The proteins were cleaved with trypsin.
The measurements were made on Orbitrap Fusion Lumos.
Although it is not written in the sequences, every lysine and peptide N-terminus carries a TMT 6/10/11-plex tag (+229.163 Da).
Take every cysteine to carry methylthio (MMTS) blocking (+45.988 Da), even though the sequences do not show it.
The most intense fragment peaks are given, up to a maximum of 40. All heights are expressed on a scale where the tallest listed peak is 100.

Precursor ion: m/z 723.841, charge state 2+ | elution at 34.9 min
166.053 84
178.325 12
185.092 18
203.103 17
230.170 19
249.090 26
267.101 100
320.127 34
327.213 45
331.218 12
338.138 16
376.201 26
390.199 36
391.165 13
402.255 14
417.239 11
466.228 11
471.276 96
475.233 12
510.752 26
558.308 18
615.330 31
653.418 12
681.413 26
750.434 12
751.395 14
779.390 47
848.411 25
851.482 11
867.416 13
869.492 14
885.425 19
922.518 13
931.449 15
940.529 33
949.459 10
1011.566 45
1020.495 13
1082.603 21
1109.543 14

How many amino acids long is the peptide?
Length: 12 residues.

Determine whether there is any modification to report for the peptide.
Yes, the peptide carries phosphorylation on S3 and oxidation on M12.

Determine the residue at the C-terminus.
M = methionine.

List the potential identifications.
  TAS[Phospho]PLSTAAATM[Oxidation] (0.99)

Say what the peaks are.
267.101: y2; 471.276: b3-H3PO4; 166.053: y1; 779.390: b5; 1011.566: b9-H3PO4; 320.127: y3-H2O; 940.529: b8-H3PO4; 249.090: y2-H2O; 681.413: b5-H3PO4; 848.411: b6-H2O; 1082.603: b10-H3PO4; 230.170: whole tag; 203.103: y2-CH4SO; 338.138: y3; 751.395: a5; 402.255: b2; 869.492: b7-H3PO4; 1109.543: b9; 391.165: y4-H2O; 1020.495: b8-H2O; 331.218: b1; 949.459: b7-H2O

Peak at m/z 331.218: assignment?
The signal at m/z 331.218 corresponds to b1, namely the first residue (T), charge 1+.

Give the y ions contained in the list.
y1, y2 and y3.

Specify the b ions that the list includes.
b1, b2, b5 and b9.